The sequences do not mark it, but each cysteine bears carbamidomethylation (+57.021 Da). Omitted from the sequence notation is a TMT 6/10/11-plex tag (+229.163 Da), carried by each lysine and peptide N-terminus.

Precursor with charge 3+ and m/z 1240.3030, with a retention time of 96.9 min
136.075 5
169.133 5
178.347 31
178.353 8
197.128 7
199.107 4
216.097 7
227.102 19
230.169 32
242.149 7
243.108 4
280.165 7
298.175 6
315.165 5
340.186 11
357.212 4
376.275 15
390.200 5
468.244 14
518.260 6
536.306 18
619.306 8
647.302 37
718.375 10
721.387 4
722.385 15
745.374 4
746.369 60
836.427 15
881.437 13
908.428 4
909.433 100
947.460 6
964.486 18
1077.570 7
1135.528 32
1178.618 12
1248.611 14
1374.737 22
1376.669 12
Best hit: CQEVYPELQITNVVEANQPVTIQNWCK
Assignment confidence: 0.99
Mods: only the fixed ones; Molecular formula: C158[13C]8H262N40[15N]2O50S2; Calculated monoisotopic mass: 3717.8900 Da; Share of listed intensity explained: 91%; Bond coverage: 16 of 26; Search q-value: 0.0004; Order taken from the database: P6-E7, I10-Q18, P19-V20
Identified fragments: y1 376.275 | y2 536.306 | y3 722.385 | y4 836.427 | y5 964.486 | y6 1077.570 | y7 1178.618 | y9 1374.737 | b1 390.200 | b2 518.260 | b3 647.302 | b4 746.369 | b5 909.433 | b7 1135.528 | b8 1248.611 | b9 1376.669 | y5-NH3 947.460 | a3 619.306 | a4 718.375 | a5 881.437 | int(PV-CO) 169.133 | int(PV) 197.128 | int(PE-CO) 199.107 | int(TN) 216.097 | int(PE) 227.102 | int(LQ) 242.149 | int(NQ) 243.108 | int(PVT-H2O) 280.165 | int(PVT) 298.175 | int(TNV) 315.165 | int(PEL) 340.186 | int(PELQ) 468.244 | Imm-Y 136.075 | intact tag 230.169

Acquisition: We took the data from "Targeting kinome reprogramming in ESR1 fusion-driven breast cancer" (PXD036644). Species in the dataset: Homo sapiens and Mus musculus. Conditions of this sample: material: patient-derived xenograft tumor; clinical group: ER-positive breast cancer; fraction: 04. Digested with trypsin. Instrument used: LTQ Orbitrap. Fragmentation used: HCD.